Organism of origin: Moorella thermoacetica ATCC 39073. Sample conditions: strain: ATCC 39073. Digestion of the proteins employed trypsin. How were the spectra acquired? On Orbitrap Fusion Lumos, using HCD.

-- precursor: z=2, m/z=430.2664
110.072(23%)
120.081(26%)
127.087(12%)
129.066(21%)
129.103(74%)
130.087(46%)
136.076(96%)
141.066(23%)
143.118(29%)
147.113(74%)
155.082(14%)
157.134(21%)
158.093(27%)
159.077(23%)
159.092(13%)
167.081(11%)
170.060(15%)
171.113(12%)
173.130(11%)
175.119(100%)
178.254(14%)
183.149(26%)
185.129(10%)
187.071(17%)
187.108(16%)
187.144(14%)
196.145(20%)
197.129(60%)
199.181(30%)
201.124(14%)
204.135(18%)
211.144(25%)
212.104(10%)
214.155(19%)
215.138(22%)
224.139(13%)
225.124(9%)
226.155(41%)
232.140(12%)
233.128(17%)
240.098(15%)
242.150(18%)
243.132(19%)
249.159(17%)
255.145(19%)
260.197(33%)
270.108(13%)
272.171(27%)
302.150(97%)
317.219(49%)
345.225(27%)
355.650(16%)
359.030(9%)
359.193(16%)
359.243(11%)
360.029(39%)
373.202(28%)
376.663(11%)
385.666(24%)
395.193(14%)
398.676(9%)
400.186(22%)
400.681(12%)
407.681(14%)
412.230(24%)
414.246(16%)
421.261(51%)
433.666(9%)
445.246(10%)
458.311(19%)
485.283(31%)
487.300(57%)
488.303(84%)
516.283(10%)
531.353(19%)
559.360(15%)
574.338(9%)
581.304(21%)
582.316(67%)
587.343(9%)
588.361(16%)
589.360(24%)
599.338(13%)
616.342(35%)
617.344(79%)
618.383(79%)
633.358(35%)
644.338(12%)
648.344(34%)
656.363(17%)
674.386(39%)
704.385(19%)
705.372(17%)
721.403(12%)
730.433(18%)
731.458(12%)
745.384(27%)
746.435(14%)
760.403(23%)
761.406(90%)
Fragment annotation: 147.11 is y1, 260.20 is y2, 317.22 is y3, 531.35 is y5, 618.38 is y6, 242.15 is b2, 129.10 is y1-H2O, 130.09 is y1-NH3, 224.14 is b2-H2O, 225.12 is b2-NH3, 214.16 is a2, 421.26 is precursor-H2O++
Candidate: QLSTIGIK, high
Modifications: none | Formula: C38H70N10O12 | Calculated monoisotopic mass: 858.5175 Da | Share of listed intensity explained: 18% | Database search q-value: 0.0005 | From protein: DNA topoisomerase I (Moth_0675, Q2RKN9) | Protein's organism: Moorella thermoacetica | Observed mass: 858.518 Da | Order not shown by the fragments: Q1-L2, T4-I5
Likely co-fragmented peptide: GEDTLLGR, 2+, precursor 430.73. Ions: 175.12 is y1, 187.07 is b2, 232.14 is y2, 345.23 is y3, 458.31 is y4, 559.36 is y5, 674.39 is y6